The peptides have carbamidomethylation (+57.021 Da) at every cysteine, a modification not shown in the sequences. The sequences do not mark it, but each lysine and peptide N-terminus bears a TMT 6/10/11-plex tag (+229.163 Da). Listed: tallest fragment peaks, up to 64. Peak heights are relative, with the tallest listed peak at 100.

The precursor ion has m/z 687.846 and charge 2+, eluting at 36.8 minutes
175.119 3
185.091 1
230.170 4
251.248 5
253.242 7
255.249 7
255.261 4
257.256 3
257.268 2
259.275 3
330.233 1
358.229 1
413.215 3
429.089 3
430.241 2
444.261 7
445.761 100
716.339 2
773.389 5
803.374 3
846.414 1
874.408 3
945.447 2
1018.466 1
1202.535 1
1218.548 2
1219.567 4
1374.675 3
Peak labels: 175.12 [y1 +R]; 430.24 [y4 +PSA]; 773.39 [y9]; 358.23 [b1 +Q]; 716.34 [b5]; 803.37 [b6 +S]; 874.41 [b7 +A]; 945.45 [b8 +A]; 413.22 [y4-NH3]; 330.23 [a1]; 846.41 [a7]; 1374.68 [precursor]; 230.17 [intact tag]
Likeliest peptide: QEDGGSAAPSAR (prob. 0.90)
Molecular formula: C52[13C]4H92N17[15N]O22; Calculated monoisotopic mass: 1373.6738 Da; Bonds covered: 7 of 11; Precursor neutral mass: 1373.677 Da; Order taken from the database: E2-D3, P9-A11

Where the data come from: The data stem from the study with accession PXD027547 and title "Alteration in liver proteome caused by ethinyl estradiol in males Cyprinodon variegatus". In terms of species, the sample is from Cyprinodon variegatus. Conditions of this sample: run type: fraction series; material: liver; sex: male; TMT mix: 5 ethinyl estradiol 100 ng/L pools and 5 solvent control (DMSO) pools; time: 7 days exposure. The protease used was trypsin. Run on LTQ Orbitrap Elite.